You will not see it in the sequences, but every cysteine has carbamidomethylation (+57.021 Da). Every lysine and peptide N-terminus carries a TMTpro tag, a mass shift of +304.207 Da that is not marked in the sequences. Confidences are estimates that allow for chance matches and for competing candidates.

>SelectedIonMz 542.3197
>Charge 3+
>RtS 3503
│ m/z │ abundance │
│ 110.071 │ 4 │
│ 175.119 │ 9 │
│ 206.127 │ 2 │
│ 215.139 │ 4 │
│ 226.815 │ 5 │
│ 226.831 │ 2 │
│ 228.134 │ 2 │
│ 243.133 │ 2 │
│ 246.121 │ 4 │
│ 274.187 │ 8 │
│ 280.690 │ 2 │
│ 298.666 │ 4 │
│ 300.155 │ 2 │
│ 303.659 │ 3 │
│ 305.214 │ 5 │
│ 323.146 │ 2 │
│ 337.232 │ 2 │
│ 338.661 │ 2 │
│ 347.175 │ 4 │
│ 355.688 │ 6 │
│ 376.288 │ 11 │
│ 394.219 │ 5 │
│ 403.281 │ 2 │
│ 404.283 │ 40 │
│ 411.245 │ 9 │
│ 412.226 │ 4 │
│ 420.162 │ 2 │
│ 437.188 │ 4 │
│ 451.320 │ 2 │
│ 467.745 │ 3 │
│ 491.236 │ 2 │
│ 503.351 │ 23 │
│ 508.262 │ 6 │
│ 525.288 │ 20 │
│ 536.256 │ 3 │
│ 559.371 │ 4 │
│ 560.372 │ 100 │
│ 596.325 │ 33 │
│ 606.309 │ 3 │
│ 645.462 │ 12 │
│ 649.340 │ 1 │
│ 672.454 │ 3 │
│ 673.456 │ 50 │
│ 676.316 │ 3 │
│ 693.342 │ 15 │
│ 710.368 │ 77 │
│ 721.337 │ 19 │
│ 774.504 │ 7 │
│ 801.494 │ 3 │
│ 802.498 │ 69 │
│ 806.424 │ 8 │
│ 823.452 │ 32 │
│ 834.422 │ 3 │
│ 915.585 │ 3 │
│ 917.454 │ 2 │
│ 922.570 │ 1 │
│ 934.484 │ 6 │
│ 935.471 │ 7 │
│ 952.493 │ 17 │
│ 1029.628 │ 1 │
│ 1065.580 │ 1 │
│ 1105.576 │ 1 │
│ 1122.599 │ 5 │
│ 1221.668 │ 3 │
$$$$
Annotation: b3 560.372 | y6 710.368 | b5 802.498 | b4 673.456 | b1 404.283 | y5 596.325 | y7 823.452 | b2 503.351 | y4 525.288 | y8 952.493 | y6-NH3 693.342 | a4 645.462 | a1 376.288 | y3 411.245 | y1 175.119 | y2 274.187 | y7-NH3 806.424 | y8-NH3 935.471 | a5 774.504 | y8-H2O 934.484 | y6++ 355.688 | y4-NH3 508.262 | intact tag 305.214 | y10 1122.599 | y3-NH3 394.219 | Imm-H 110.071 | LE-CO internal 215.139 | NANH internal 437.188 | y5++ 298.666 | y6-NH3++ 347.175 | y7++ 412.226 | b6 915.585 | y11 1221.668 | y8-H2O++ 467.745 | LE internal 243.133 | IN internal 228.134 | ANH internal 323.146 | y3++ 206.127 | GLE internal 300.155 | y9 1065.580 | y10-NH3 1105.576 | b7 1029.628
Possible peptides:
* VVGLEINANHVR - very strong, 99%
Calculated monoisotopic mass: 1623.9381 Da
Precursor mass error: -0.5 ppm
Cleavages seen: 11 of 11
Precursor neutral mass: 1623.937 Da
Stretches of unproven order: none

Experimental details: The enzyme used for digestion was trypsin. Acquisition was done on Orbitrap Fusion Lumos.